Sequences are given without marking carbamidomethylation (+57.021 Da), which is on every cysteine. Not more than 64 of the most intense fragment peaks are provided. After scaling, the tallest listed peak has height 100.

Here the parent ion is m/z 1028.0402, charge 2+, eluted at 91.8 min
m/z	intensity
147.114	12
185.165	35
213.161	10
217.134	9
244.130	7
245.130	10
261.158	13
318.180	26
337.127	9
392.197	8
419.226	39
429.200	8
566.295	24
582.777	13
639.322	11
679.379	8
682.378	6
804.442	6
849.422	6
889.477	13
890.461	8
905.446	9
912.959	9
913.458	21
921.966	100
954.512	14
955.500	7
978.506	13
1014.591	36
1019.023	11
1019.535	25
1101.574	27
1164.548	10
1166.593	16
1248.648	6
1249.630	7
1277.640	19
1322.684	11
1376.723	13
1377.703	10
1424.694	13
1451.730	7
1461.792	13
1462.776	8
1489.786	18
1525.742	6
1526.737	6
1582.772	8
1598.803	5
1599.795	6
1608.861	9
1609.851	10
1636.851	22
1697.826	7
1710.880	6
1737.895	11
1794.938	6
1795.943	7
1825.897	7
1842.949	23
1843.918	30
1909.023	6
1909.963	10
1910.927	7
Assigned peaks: 147.114 y1, 261.158 y2, 318.180 y3, 419.226 y4, 566.295 y5, 679.379 y6, 954.512 y8, 1166.593 y10, 1322.684 y11, 1451.730 y12, 1598.803 y13, 1842.949 y15, 921.966 y15²⁺, 978.506 y16²⁺, 213.161 b2, 1101.574 b9, 1248.648 b10, 1376.723 b11, 1489.786 b12, 1636.851 b13, 1737.895 b14, 1794.938 b15, 244.130 y2-NH3, 1825.897 y15-NH3, 912.959 y15-H2O²⁺, 913.458 y15-NH3²⁺, 185.165 a2, 1461.792 a12, 1608.861 a13, 1019.023 precursor-H2O²⁺, 1019.535 precursor-NH3²⁺, 217.134 int PF-CO, 245.130 int PF, 392.197 int PFF, 1599.795 y13 iso1, 1609.851 a13 iso1, 1795.943 b15 iso1
Top candidate: VLPFFERPDFQLFTGNK (0.99)
Modifications: none; Chemical formula: C99H143N23O25; Backbone bonds with an ion: 14 of 16; From protein: ERO1-like protein alpha (ERO1A, Q96HE7); Position in protein: 318-334; Organism: Homo sapiens; Neutral mass: 2054.066 Da

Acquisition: The sample comes from Homo sapiens. Sample details: strain: HEK293T; material: cells; genotype: overexpression of Flag-tagged human RIPK1; treatment: anti-Flag pull-down of Flag-RIPK1; extract: anti-Flag immunoprecipitate, in-gel tryptic digest. Proteins were subjected to digestion with trypsin. Which instrument and fragmentation? Orbitrap Fusion and HCD.